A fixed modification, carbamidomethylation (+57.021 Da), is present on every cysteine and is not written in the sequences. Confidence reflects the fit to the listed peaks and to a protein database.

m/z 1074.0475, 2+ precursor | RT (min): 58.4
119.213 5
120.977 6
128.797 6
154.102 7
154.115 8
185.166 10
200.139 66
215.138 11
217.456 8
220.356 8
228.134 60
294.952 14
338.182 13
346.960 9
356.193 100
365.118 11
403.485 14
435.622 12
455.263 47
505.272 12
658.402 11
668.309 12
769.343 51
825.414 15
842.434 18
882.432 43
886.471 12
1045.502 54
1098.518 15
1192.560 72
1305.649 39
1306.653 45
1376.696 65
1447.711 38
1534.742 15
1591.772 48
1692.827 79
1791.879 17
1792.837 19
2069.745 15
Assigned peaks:
y2 +YR 338.182
y5 +NSE 668.309
y6 +T 769.343
y7 +L 882.432
y8 +Y 1045.502
y9 +F 1192.560
y10 +L 1305.649
y11 +A 1376.696
y12 +A 1447.711
y13 +S 1534.742
y14 +G 1591.772
y15 +T 1692.827
y16 +V 1791.879
b2 +NI 228.134
b3 +Q 356.193
b4 +V 455.263
b9 842.434
b9-17 825.414
a2 200.139
LT internal 215.138
y10 iso1 1306.653
Matches: {"NIQVTGSAALFYLTNSEYR": "99%"}
Monoisotopic mass: 2146.0695 Da; Error: +5.1 ppm; Intensity explained: 82%; Protein's organism: Homo sapiens

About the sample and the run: Origin (species): Homo sapiens. Cleavage enzyme: trypsin. MS/MS fragmentation: HCD.